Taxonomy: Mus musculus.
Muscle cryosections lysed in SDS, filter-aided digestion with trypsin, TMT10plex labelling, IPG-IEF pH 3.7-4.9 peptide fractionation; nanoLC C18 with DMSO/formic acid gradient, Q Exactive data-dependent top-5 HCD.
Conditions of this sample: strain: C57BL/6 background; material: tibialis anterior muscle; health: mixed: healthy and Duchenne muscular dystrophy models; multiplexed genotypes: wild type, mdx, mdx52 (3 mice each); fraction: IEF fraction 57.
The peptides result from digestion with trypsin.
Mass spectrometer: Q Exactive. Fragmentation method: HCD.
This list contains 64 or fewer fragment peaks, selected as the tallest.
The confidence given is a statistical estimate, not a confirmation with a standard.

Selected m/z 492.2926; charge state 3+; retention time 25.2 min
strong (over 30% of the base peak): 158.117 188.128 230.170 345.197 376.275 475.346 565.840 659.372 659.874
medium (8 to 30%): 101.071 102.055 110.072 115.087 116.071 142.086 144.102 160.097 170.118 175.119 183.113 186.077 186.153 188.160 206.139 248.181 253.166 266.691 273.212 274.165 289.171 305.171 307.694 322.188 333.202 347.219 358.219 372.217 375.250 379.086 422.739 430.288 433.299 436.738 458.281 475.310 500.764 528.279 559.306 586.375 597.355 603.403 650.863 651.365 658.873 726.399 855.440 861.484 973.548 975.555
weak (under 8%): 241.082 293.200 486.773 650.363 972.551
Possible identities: {"[+229.1629]-DLREEQVK[+229.1629]": "99%"}
PTMs: a TMT 6/10/11-plex tag on the N-terminus and a TMT 6/10/11-plex tag on K8
Mass error: +0.2 ppm
Share of listed intensity explained: 51%
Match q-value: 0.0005
Protein: Alsin (Als2, Q920R0)
Organism: Mus musculus
Stretches of unproven order: none
Matched peaks: 101.07 is immonium Q; 102.06 is immonium E; 230.17 is whole tag; 307.69 is b3^2; 345.20 is b1; 372.22 is b4^2; 376.28 is y1; 422.74 is y5-17^2; 430.29 is a2; 436.74 is b5^2; 458.28 is b2; 475.35 is y2; 500.76 is b6^2; 528.28 is internal LREE; 565.84 is y7^2; 586.38 is y3-17; 597.36 is b3-17; 603.40 is y3; 726.40 is b4-17; 855.44 is b5-17; 861.48 is y5